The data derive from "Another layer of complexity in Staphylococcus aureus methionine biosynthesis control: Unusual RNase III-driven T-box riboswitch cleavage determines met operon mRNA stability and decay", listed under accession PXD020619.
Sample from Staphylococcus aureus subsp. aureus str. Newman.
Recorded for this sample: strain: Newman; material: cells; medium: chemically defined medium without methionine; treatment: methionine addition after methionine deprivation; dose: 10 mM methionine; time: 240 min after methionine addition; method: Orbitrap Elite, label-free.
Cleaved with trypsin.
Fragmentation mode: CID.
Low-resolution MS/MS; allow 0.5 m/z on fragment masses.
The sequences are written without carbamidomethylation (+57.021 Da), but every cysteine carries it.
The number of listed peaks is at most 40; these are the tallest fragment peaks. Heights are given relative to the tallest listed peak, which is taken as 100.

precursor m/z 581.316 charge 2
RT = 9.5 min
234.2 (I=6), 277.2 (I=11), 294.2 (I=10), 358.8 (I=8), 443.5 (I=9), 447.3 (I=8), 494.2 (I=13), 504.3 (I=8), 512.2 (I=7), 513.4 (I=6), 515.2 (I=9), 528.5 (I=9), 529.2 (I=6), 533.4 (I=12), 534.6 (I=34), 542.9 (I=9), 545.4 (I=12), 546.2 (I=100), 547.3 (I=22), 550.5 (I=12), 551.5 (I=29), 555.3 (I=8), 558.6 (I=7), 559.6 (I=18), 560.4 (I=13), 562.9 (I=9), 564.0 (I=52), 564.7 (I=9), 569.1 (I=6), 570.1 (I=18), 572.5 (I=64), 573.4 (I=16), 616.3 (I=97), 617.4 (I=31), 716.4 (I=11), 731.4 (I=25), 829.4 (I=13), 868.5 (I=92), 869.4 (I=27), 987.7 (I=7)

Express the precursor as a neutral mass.
1160.617 Da; that is (m/z − 1.00728) times 2.

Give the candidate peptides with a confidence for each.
{"HRHDAVLTGR": "very high, 99%"}

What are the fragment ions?
b2-NH3 277.2, b2 294.2, b6^2 358.8, y5 545.4, b4 546.2, b4 iso1 547.3, precursor-H2O^2 572.5, y6 616.3, y6 iso1 617.4, b6 716.4, y7 731.4, b7 829.4, y8 868.5, y8 iso1 869.4, b9 987.7

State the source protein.
Riboflavin biosynthesis protein RibD (ribD, A0A0H3K8V2), residues 180 to 189.

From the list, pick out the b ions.
b2, b4, b6, b7 and b9.

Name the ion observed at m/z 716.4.
You are looking at b6 at m/z 716.4, which corresponds to the first 6 residues (HRHDAV), charge 1+.